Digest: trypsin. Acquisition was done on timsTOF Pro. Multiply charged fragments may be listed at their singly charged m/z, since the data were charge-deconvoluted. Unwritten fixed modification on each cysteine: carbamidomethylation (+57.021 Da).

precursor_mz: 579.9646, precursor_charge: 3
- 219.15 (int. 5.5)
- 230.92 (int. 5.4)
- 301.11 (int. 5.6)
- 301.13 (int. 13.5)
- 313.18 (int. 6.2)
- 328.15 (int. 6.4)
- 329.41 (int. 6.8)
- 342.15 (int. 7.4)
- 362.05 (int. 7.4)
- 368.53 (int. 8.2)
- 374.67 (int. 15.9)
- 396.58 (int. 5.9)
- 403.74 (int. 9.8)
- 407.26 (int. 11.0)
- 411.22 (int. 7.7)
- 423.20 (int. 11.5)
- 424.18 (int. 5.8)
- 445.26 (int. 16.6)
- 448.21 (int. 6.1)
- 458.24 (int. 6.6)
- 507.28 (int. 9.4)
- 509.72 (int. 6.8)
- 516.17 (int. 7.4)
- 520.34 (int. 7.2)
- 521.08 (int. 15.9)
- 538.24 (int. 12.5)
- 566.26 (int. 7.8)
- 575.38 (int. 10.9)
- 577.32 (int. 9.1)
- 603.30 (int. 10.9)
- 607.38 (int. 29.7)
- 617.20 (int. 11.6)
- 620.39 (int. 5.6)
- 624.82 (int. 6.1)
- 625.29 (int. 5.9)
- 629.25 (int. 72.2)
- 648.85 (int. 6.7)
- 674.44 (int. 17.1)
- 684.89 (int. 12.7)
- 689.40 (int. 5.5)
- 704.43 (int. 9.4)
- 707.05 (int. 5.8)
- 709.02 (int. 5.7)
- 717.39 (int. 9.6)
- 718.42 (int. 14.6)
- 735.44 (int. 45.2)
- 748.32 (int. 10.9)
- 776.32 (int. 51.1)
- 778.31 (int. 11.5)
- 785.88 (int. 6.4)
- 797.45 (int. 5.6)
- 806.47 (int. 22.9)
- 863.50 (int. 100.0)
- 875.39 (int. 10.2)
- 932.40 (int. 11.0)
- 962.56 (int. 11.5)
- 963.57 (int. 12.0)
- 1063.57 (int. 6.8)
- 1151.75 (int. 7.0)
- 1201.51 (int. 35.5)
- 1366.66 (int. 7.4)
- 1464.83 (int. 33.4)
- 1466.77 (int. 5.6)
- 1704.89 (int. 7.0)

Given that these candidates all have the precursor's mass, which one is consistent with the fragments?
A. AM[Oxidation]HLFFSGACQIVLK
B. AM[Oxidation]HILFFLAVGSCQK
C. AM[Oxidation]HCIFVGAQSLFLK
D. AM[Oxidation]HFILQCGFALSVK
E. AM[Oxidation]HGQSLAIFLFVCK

C, peptide AM[Oxidation]HCIFVGAQSLFLK. Matched b and y fragment ions: 0 for A, 0 for B, 14 for C, 0 for D and 0 for E.

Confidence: 99%
Ion assignments: y7++ at 403.74 | y3+ at 407.26 | y13+++ at 507.28 | b4+ at 516.17 | y4+ at 520.34 | b10++ at 566.26 | y5+ at 607.38 | b5+ at 629.25 | y6-NH3+ at 718.42 | y6+ at 735.44 | a6+ at 748.32 | b6+ at 776.32 | y7+ at 806.47 | y8+ at 863.50 | b7+ at 875.39 | b8+ at 932.40 | y9+ at 962.56 | y9+ isotope at 963.57 | b11-NH3+ at 1201.51